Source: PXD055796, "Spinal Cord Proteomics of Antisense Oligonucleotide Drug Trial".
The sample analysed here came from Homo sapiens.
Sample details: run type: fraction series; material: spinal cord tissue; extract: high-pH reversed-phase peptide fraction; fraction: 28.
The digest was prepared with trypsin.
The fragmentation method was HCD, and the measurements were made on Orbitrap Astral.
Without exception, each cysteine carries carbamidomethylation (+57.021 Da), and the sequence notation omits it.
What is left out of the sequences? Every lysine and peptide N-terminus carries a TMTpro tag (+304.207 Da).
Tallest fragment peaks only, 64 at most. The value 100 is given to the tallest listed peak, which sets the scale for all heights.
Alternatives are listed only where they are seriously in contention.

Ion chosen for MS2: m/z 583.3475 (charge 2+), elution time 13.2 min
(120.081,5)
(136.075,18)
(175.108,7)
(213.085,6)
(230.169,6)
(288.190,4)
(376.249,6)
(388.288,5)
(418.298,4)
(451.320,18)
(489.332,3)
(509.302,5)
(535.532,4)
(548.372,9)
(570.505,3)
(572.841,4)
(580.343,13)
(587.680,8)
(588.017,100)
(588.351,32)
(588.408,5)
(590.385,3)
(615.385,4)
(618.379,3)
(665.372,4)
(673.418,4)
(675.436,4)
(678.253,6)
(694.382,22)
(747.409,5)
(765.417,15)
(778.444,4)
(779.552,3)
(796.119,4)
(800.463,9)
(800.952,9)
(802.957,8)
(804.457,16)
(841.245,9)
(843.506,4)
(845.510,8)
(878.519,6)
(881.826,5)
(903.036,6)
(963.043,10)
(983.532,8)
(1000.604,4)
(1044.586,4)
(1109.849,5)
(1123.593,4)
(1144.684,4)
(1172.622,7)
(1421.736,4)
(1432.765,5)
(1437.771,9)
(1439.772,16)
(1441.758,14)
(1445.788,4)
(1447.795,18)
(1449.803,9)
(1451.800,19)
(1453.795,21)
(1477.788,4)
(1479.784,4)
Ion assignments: 175.108 [y2 +GV]; 288.190 [y3 +L]; 509.302 [b2 +FG]; 580.343 [b3 +A]; 694.382 [b4 +N]; 765.417 [b5 +A]; 878.519 [b6 +I]; 747.409 [b5-H2O]; 120.081 [imm F]
Peptide call: FGANAILGV, favoured
Observed mass: 1164.680 Da